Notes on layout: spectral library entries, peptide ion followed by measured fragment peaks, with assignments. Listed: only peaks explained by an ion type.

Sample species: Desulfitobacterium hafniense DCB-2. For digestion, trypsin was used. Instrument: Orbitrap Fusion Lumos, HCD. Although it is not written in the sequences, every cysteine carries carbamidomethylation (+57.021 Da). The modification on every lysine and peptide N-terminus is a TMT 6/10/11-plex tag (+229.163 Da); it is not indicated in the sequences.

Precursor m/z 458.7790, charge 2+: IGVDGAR
112.088 9 imm R-NH3
157.110 4 y1-H2O
158.094 31 y1-NH3
175.121 100 y1
230.173 30 tag ion
303.181 20 y3
315.263 3 a1
400.280 4 b2
449.774 5 precursor-H2O++
450.267 3 precursor-NH3++
499.350 3 b3
574.301 4 y6
614.378 9 b4
671.400 6 b5
714.442 12 a6
742.438 16 b6
Reliability: good, 95%

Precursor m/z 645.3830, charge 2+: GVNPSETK
230.172 100 tag ion
259.199 12 a1
287.194 43 b1
358.268 35 a2
376.279 29 y1
386.264 30 b2
472.313 17 a3
477.328 28 y2
500.308 60 b3
588.360 3 y3-H2O
597.362 5 b4
606.371 9 y3
636.378 8 precursor-H2O++
636.870 7 precursor-NH3++
656.400 6 a5
684.394 8 b5
693.404 12 y4
772.446 6 y5-H2O
785.442 9 a6
790.457 63 y5
795.426 3 b6-H2O
813.437 16 b6
886.490 5 y6-H2O
887.477 7 y6-NH3
904.501 22 y6
914.486 8 b7
1003.570 6 y7
Reliability: firm, 99%